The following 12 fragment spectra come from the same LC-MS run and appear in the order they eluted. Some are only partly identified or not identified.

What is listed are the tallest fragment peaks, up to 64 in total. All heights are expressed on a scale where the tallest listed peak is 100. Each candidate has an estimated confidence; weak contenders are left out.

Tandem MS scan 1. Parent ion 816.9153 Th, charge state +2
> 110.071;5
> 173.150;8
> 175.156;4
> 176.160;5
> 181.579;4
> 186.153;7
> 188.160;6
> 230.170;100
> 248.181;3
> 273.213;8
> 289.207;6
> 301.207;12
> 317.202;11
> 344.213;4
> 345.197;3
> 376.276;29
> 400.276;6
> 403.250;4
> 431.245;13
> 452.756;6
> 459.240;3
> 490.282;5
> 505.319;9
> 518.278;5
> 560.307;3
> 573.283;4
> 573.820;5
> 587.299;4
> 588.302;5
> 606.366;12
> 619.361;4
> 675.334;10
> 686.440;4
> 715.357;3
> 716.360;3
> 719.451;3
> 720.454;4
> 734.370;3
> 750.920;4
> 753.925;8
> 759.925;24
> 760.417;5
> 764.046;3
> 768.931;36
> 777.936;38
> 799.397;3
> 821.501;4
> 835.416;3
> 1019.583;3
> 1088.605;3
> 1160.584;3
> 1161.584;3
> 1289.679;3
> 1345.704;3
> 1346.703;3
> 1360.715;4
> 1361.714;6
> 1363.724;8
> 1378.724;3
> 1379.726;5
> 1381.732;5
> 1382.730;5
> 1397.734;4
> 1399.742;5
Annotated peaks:
y1 +K[TMT6plex]: 376.276
y2 +E: 505.319
y3 +T: 606.366
y4 +I: 719.451
b1 +[TMT6plex]-S: 317.202
b2 +N: 431.245
b3 +S: 518.278
b4-H3PO4: 587.299
b5-H3PO4: 715.357
a1: 289.207
a2: 403.250
a3: 490.282
intact tag: 230.170
Top hit: [TMT6plex]-SNSS[Phospho]QTITEK[TMT6plex] (prob. 0.75); alternatively [TMT6plex]-SNSSQT[Phospho]ITEK[TMT6plex] (prob. 0.25)
Localization is not certain.

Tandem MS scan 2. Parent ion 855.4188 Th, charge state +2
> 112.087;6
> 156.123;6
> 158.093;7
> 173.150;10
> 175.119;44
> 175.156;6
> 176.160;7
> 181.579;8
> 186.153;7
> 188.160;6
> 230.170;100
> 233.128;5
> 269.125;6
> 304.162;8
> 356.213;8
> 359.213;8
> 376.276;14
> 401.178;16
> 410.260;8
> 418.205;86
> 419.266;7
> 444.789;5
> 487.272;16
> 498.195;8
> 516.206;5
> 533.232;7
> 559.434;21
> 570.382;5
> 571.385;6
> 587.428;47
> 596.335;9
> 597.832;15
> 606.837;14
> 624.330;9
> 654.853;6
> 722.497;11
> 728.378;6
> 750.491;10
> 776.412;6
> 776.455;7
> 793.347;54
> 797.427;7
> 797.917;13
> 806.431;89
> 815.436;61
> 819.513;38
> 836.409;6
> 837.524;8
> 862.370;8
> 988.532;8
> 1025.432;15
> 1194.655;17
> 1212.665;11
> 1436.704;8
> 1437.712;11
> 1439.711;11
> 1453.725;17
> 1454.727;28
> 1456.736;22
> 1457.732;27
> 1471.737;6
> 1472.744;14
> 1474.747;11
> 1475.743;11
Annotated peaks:
y1 +R: 175.119
y2 +E: 304.162
y3 +N: 418.205
y4 +D: 533.232
y6 +PY: 793.347
b1 +[TMT6plex]-K[TMT6plex]: 587.428
b2 +Y: 750.491
y1-NH3: 158.093
y3-NH3: 401.178
y4-NH3: 516.206
y7-H3PO4: 862.370
y8-H3PO4: 1025.432
b3-H3PO4: 819.513
b6-H3PO4: 1194.655
b6-H3PO4^2: 597.832
b7-H3PO4^2: 654.853
a1: 559.434
a2: 722.497
prec-H3PO4^2: 806.431
R-NH3 immonium: 112.087
intact tag: 230.170
Top hit: [TMT6plex]-K[TMT6plex]YS[Phospho]PYDNER (prob. 0.99)

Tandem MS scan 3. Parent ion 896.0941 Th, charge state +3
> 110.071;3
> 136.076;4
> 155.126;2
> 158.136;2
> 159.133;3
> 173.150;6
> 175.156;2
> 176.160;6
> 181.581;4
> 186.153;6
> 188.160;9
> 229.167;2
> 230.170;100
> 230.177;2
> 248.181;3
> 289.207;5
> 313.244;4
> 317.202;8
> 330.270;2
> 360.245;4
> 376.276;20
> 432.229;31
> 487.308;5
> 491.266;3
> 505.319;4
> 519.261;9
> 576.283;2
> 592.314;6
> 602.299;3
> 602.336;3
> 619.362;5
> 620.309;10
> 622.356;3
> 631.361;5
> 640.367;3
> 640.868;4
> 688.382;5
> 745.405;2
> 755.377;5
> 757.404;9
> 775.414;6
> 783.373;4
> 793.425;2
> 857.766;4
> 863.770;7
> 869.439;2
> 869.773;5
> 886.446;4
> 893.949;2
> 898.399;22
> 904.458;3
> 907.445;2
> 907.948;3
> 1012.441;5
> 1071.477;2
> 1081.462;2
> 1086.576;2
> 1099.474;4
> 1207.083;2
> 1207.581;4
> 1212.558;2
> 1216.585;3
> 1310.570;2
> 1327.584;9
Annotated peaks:
y1 +K[TMT6plex]: 376.276
y2 +E: 505.319
y3 +N: 619.362
b1 +[TMT6plex]-S: 317.202
b2 +D: 432.229
b3 +S: 519.261
b4 +T: 620.309
b5 +Y: 783.373
b6 +D: 898.399
b7 +N: 1012.441
b8 +S: 1099.474
b9 +L: 1212.558
b10 +D: 1327.584
b12^2 +K[TMT6plex]E: 907.445
y2-H2O: 487.308
y3-NH3: 602.336
y4-H3PO4: 688.382
y5-H3PO4: 775.414
y6-H3PO4: 904.458
y7-H3PO4^2: 631.361
b4-H2O: 602.299
b8-H2O: 1081.462
b10-NH3: 1310.570
a1: 289.207
a3: 491.266
a4: 592.314
a5: 755.377
a8: 1071.477
Y immonium: 136.076
intact tag: 230.170
b12^2 M+1: 907.948
Top hit: [TMT6plex]-SDSTYDNSLDK[TMT6plex]ESS[Phospho]NEK[TMT6plex] (prob. 0.90); alternatively [TMT6plex]-SDSTYDNSLDK[TMT6plex]ES[Phospho]SNEK[TMT6plex] (prob. 0.10)
Localization is not certain.

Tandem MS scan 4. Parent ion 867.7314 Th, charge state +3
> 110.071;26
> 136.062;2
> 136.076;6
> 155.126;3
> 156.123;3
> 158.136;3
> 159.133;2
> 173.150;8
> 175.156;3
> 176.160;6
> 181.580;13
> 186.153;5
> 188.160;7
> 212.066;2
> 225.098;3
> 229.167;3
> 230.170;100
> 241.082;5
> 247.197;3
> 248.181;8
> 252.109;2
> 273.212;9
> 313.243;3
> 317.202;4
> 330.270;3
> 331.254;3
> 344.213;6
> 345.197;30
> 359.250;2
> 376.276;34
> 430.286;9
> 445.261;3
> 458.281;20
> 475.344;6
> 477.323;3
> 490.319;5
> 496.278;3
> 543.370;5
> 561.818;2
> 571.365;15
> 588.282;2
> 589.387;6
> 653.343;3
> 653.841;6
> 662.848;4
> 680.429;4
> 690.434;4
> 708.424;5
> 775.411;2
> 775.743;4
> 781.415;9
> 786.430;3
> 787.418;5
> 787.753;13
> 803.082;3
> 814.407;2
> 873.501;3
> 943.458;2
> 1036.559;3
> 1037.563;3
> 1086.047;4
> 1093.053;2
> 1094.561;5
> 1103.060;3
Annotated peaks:
y1 +K[TMT6plex]: 376.276
y2 +V: 475.344
y3 +N: 589.387
y4 +T: 690.434
b1 +[TMT6plex]-D: 345.197
b2 +L: 458.281
b3 +I: 571.365
b4 +H: 708.424
y1-NH3: 359.250
y6-H3PO4: 873.501
y7-H3PO4: 1036.559
a1: 317.202
a2: 430.286
a3: 543.370
a4: 680.429
H immonium: 110.071
Y immonium: 136.076
intact tag: 230.170
y7-H3PO4 M+1: 1037.563
Top hit: [TMT6plex]-DLIHSSM[Oxidation]RS[Phospho]DYS[Phospho]NTNVK[TMT6plex] (prob. 0.30); alternatively [TMT6plex]-DLIHS[Phospho]SM[Oxidation]RSDYS[Phospho]NTNVK[TMT6plex] (prob. 0.25); alternatively [TMT6plex]-DLIHSS[Phospho]M[Oxidation]RSDYS[Phospho]NTNVK[TMT6plex] (prob. 0.20); alternatively [TMT6plex]-DLIHSSM[Oxidation]RSDY[Phospho]S[Phospho]NTNVK[TMT6plex] (prob. 0.05)
Localization is not certain.

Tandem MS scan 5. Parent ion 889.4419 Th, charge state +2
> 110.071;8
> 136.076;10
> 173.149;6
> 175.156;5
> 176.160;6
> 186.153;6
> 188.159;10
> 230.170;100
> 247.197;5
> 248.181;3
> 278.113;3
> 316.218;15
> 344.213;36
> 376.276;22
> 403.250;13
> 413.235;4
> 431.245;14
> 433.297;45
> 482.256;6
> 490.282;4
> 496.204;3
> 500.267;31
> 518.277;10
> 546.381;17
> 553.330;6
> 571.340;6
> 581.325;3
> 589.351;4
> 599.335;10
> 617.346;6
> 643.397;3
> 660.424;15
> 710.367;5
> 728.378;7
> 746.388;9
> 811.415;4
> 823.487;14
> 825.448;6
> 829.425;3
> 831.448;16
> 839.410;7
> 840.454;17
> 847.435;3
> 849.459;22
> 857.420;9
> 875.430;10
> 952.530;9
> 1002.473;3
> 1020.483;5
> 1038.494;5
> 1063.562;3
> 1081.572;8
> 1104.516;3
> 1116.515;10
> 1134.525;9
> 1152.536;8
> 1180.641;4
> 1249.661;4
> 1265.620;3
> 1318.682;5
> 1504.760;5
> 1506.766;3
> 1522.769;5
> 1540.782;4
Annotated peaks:
y1 +K[TMT6plex]: 376.276
y2 +G: 433.297
y3 +I: 546.381
y4 +N: 660.424
y5 +Y: 823.487
y6 +E: 952.530
y7 +E: 1081.572
y8 +V: 1180.641
b1 +[TMT6plex]-N: 344.213
b2 +S: 431.245
y4-NH3: 643.397
y7-H2O: 1063.562
y9-H3PO4: 1249.661
b2-H2O: 413.235
b3-H3PO4: 500.267
b4-H3PO4: 599.335
b5-H3PO4: 728.378
b6-H3PO4: 857.420
b7-H3PO4: 1020.483
b8-H3PO4: 1134.525
a1: 316.218
a2: 403.250
prec-H3PO4^2: 840.454
YN internal: 278.113
Y immonium: 136.076
intact tag: 230.170
Top hit: [TMT6plex]-NSS[Phospho]VEEYNIGK[TMT6plex] (prob. 0.99)

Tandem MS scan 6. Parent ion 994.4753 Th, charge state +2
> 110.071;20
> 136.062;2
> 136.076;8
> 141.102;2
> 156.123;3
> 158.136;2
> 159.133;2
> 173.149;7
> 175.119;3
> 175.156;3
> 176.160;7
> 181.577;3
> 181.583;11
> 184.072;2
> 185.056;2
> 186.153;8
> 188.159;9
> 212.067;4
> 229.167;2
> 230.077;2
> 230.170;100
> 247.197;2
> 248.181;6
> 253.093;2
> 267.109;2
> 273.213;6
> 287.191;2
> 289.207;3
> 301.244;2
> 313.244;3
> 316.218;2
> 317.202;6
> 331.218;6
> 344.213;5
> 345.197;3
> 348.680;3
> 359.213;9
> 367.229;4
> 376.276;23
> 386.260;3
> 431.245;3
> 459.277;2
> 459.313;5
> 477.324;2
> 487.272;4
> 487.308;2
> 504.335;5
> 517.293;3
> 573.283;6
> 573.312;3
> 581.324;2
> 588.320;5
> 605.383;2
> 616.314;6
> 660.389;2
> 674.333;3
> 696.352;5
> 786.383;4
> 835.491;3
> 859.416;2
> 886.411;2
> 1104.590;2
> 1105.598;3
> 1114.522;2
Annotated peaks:
y1 +K[TMT6plex]: 376.276
y2 +Q: 504.335
y5 +SML: 835.491
y8 +PGD: 1104.590
b1 +[TMT6plex]-E: 359.213
b2 +Q: 487.272
b3 +E: 616.314
y2-NH3: 487.308
b5-H3PO4: 786.383
a1: 331.218
a2: 459.277
a3: 588.320
intact tag: 230.170
y8 M+1: 1105.598
Top hit: [TMT6plex]-EQETS[Phospho]PGDSMLQK[TMT6plex] (prob. 0.70); alternatively [TMT6plex]-EQET[Phospho]SPGDSMLQK[TMT6plex] (prob. 0.30)
Localization is not certain.

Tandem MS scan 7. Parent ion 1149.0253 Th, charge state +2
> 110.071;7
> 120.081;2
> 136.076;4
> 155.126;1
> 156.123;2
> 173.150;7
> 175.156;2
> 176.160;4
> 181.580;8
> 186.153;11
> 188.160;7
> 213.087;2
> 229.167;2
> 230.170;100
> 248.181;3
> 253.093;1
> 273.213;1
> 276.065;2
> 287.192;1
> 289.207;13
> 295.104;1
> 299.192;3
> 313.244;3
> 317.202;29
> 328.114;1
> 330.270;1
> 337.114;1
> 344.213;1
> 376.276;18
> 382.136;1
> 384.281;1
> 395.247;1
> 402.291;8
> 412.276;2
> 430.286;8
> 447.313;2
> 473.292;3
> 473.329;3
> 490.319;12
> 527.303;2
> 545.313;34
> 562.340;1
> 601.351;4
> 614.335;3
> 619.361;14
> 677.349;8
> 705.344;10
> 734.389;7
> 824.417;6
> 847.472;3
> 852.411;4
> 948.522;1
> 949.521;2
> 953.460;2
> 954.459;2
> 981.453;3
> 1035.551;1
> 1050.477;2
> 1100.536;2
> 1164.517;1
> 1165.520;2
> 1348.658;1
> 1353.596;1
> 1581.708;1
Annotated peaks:
y1 +K[TMT6plex]: 376.276
y2 +N: 490.319
y3 +E: 619.361
y4 +D: 734.389
y5 +I: 847.472
y6 +T: 948.522
y7 +S: 1035.551
b1 +[TMT6plex]-S: 317.202
b2 +I: 430.286
b3 +D: 545.313
b4 +C[Carbamidomethyl]: 705.344
b5 +F: 852.411
b6 +E: 981.453
y2-NH3: 473.292
y3-H2O: 601.351
b2-H2O: 412.276
b3-H2O: 527.303
b7-H3PO4: 1050.477
b8-H3PO4: 1164.517
a1: 289.207
a2: 402.291
a4: 677.349
a5: 824.417
a6: 953.460
DC[Carbamidomethyl] internal: 276.065
F immonium: 120.081
intact tag: 230.170
y6 M+1: 949.521
a6 M+1: 954.459
Top hit: [TMT6plex]-SIDC[Carbamidomethyl]FES[Phospho]NSTIDENK[TMT6plex] (prob. 0.98)

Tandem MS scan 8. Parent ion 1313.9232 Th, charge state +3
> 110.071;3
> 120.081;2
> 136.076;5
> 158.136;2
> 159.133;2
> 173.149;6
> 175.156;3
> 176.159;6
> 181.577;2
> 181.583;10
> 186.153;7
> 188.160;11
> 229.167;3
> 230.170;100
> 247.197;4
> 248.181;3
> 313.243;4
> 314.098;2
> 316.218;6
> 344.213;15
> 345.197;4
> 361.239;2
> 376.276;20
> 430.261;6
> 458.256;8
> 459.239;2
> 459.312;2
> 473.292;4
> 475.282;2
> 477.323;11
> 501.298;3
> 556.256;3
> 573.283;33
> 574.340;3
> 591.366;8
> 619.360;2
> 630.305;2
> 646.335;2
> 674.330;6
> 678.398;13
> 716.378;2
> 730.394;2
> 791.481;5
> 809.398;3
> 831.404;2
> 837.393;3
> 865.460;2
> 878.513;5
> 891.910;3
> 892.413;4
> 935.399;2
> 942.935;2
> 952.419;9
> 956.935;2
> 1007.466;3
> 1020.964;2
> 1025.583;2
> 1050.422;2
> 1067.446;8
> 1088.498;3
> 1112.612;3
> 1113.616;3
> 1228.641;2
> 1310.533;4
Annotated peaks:
y1 +K[TMT6plex]: 376.276
y2 +T: 477.323
y3 +N: 591.366
y4 +S: 678.398
y5 +L: 791.481
y6 +S: 878.513
y7 +F: 1025.583
y8 +S: 1112.612
b1 +[TMT6plex]-N: 344.213
b2 +N: 458.256
b3 +D: 573.283
b4 +T: 674.330
b5 +Y: 837.393
b6 +D: 952.419
b7 +D: 1067.446
b9 +QD: 1310.533
b11^2 +K[TMT6plex]D: 891.910
y2-H2O: 459.312
y3-NH3: 574.340
b3-NH3: 556.256
b6-NH3: 935.399
b7-NH3: 1050.422
a1: 316.218
a2: 430.261
a4: 646.335
a5: 809.398
DK[TMT6plex] internal: 473.292
DQDK[TMT6plex] internal: 716.378
K[TMT6plex]DEQ internal: 730.394
F immonium: 120.081
Y immonium: 136.076
intact tag: 230.170
b11^2 M+1: 892.413
y8 M+1: 1113.616
Top hit: [TMT6plex]-NNDTYDDQDK[TMT6plex]DEQY[Phospho]VDTDDSFSLSNTK[TMT6plex] (prob. 0.55); alternatively [TMT6plex]-NNDTYDDQDK[TMT6plex]DEQYVDT[Phospho]DDSFSLSNTK[TMT6plex] (prob. 0.40)
Localization is not certain.

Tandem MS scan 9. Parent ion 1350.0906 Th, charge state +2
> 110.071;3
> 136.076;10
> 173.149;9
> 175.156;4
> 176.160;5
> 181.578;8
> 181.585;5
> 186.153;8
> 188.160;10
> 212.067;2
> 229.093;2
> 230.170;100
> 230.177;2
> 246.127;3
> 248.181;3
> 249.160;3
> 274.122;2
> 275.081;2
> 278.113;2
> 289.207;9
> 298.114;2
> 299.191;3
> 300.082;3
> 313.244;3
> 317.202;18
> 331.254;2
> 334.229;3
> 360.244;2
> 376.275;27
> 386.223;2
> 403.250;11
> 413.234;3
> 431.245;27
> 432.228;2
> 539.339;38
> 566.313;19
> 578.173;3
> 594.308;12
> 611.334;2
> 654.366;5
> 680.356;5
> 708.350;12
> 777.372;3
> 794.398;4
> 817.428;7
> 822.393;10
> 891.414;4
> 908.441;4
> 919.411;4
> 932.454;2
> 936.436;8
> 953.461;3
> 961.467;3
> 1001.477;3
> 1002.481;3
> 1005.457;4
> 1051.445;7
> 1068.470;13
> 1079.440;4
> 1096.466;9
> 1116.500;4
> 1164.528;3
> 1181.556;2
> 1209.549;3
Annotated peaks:
y1 +K[TMT6plex]: 376.275
y2 +Y: 539.339
y3 +D: 654.366
y4 +Y: 817.428
y5 +D: 932.454
b1 +[TMT6plex]-S: 317.202
b2 +N: 431.245
b3 +Y: 594.308
b4 +N: 708.350
b5 +N: 822.393
b6 +N: 936.436
b7 +C[Carbamidomethyl]: 1096.466
b8 +I: 1209.549
y6-H3PO4: 1001.477
y7-H3PO4: 1116.500
b2-H2O: 413.234
b6-NH3: 919.411
b7-NH3: 1079.440
a1: 289.207
a2: 403.250
a3: 566.313
a4: 680.356
a5: 794.398
a6: 908.441
a7: 1068.470
a8: 1181.556
NN internal: 229.093
C[Carbamidomethyl]I-CO internal: 246.127
C[Carbamidomethyl]I internal: 274.122
NC[Carbamidomethyl] internal: 275.081
NY internal: 278.113
Y immonium: 136.076
intact tag: 230.170
y6-H3PO4 M+1: 1002.481
Top hit: [TMT6plex]-SNYNNNC[Carbamidomethyl]IYIDS[Phospho]DYDYK[TMT6plex] (prob. 0.85); alternatively [TMT6plex]-SNYNNNC[Carbamidomethyl]IY[Phospho]IDSDYDYK[TMT6plex] (prob. 0.15)
Localization is not certain.

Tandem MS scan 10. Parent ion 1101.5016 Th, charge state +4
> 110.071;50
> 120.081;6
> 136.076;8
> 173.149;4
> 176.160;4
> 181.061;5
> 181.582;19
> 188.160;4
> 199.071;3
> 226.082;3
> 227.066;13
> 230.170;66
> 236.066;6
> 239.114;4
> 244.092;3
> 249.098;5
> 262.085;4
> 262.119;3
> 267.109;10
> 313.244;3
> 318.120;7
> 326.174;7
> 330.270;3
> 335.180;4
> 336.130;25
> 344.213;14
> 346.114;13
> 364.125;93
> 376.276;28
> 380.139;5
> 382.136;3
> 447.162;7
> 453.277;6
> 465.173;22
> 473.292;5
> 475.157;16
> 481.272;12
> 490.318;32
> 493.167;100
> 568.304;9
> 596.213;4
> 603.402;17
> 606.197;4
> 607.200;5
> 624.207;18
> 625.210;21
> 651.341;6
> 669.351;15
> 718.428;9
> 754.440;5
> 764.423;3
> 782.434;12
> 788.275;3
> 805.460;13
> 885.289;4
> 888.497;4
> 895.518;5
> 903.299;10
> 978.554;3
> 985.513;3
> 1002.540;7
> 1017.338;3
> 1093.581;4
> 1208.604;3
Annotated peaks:
y1 +K[TMT6plex]: 376.276
y2 +N: 490.318
y3 +I: 603.402
y4 +D: 718.428
y5 +S: 805.460
b1 +[TMT6plex]-N: 344.213
b2 +H: 481.272
b3 +S: 568.304
b4 +T: 669.351
b4^2: 335.180
b5 +I: 782.434
b6 +L: 895.518
y2-NH3: 473.292
y6-CH4SO: 888.497
y7-CH4SO: 1002.540
b4-H2O: 651.341
b4-H2O^2: 326.174
b5-H2O: 764.423
b7-H3PO4: 978.554
b8-H3PO4: 1093.581
b9-H3PO4: 1208.604
a2: 453.277
a5: 754.440
H immonium: 110.071
F immonium: 120.081
intact tag: 230.170
Top hit: [TMT6plex]-NHSTILT[Phospho]DDNTS[Phospho]DDK[TMT6plex]GAELFNEDSVNM[Oxidation]SDINK[TMT6plex] (prob. 0.25); alternatively [TMT6plex]-NHSTILT[Phospho]DDNTSDDK[TMT6plex]GAELFNEDS[Phospho]VNM[Oxidation]SDINK[TMT6plex] (prob. 0.25); alternatively [TMT6plex]-NHSTILT[Phospho]DDNT[Phospho]SDDK[TMT6plex]GAELFNEDSVNM[Oxidation]SDINK[TMT6plex] (prob. 0.15); alternatively [TMT6plex]-NHSTILTDDNTS[Phospho]DDK[TMT6plex]GAELFNEDS[Phospho]VNM[Oxidation]SDINK[TMT6plex] (prob. 0.10)
Localization is not certain.

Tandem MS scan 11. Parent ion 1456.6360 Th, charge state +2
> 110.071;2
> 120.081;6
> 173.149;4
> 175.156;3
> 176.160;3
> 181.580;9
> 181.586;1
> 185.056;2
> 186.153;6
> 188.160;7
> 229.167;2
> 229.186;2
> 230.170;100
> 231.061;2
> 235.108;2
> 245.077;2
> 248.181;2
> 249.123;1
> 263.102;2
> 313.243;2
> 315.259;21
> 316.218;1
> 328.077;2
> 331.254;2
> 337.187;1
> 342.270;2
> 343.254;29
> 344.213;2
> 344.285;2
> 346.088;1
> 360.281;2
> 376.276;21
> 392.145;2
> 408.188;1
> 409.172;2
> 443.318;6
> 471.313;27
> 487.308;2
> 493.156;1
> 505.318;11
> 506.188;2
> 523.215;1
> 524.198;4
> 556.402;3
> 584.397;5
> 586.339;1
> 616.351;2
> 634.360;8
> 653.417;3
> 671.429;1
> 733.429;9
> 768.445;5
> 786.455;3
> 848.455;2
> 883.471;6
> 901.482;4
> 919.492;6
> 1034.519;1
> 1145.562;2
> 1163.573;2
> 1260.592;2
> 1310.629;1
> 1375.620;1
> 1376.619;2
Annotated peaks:
y1 +K[TMT6plex]: 376.276
y2 +E: 505.318
y3 +E: 634.360
y4 +V: 733.429
y5 +D: 848.455
y6 +A: 919.492
y7 +D: 1034.519
y9 +FE: 1310.629
b1 +[TMT6plex]-I: 343.254
b2 +Q: 471.313
b3 +L: 584.397
y2-H2O: 487.308
y3-H2O: 616.351
y6-H2O: 901.482
b4-H3PO4: 653.417
b5-H3PO4: 768.445
b6-H3PO4: 883.471
b8-H3PO4: 1145.562
b9-H3PO4: 1260.592
b10-H3PO4: 1375.620
a1: 315.259
a2: 443.318
a3: 556.402
DD internal: 231.061
DF-CO internal: 235.108
DE internal: 245.077
DF internal: 263.102
DDD internal: 346.088
DEF internal: 392.145
DDFD internal: 493.156
F immonium: 120.081
intact tag: 230.170
b10-H3PO4 M+1: 1376.619
Top hit: [TMT6plex]-IQLS[Phospho]DDFDDDEFEDADVEEK[TMT6plex] (prob. 0.99)

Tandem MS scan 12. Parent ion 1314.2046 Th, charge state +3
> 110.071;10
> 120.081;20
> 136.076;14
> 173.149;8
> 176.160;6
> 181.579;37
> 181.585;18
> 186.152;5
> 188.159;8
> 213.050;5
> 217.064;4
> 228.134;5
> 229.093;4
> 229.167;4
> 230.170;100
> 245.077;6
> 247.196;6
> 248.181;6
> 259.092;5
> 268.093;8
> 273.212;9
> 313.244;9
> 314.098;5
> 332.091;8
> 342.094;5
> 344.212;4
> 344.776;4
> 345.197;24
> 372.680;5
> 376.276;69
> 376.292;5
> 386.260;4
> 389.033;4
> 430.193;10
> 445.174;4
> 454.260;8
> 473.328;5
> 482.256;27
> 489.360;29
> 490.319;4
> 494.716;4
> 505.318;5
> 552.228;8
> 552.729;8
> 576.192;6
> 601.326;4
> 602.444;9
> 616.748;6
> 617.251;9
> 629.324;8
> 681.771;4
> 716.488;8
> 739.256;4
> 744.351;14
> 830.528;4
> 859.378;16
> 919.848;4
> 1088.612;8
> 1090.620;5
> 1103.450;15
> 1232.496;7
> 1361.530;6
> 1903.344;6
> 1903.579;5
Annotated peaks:
y1 +K[TMT6plex]: 376.276
y2 +L: 489.360
y3 +I: 602.444
y4 +N: 716.488
y5 +N: 830.528
y7 +EE: 1088.612
b1 +[TMT6plex]-D: 345.197
b2 +H: 482.256
b3 +F: 629.324
b4 +D: 744.351
b4^2: 372.680
b5 +D: 859.378
b5^2: 430.193
b6^2 +E: 494.716
b7 +D: 1103.450
b7^2: 552.228
b8 +E: 1232.496
b8^2: 616.748
b9 +E: 1361.530
a2: 454.260
a3: 601.326
NI internal: 228.134
NN internal: 229.093
DE internal: 245.077
EE internal: 259.092
H immonium: 110.071
F immonium: 120.081
Y immonium: 136.076
intact tag: 230.170
b7^2 M+1: 552.729
b8^2 M+1: 617.251
Top hit: [TMT6plex]-DHFDDEDEEYFS[Phospho]DEDIM[Oxidation]S[Phospho]DIEENNILK[TMT6plex] (prob. 0.55); alternatively [TMT6plex]-DHFDDEDEEY[Phospho]FSDEDIM[Oxidation]S[Phospho]DIEENNILK[TMT6plex] (prob. 0.35); alternatively [TMT6plex]-DHFDDEDEEY[Phospho]FS[Phospho]DEDIM[Oxidation]SDIEENNILK[TMT6plex] (prob. 0.10)
Localization is not certain.

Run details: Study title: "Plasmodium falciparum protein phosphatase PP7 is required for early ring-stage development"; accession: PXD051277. Sample organism: Plasmodium falciparum 3D7. Recorded for this sample: strain: 3D7 DiCre PP7-HA:loxP; material: schizonts (saponin-lysed parasite pellet); medium: RPMI 1640 with Albumax II in human erythrocytes; extract: SMOAC phosphopeptide enrichment, basic reversed-phase fractionation; tmt channels: vehicle (DMSO) vs rapamycin-induced PP7 disruption, 5 each; fraction: fraction 4. The digest was prepared with trypsin. MS2 spectra: HCD, acquired on Orbitrap Eclipse.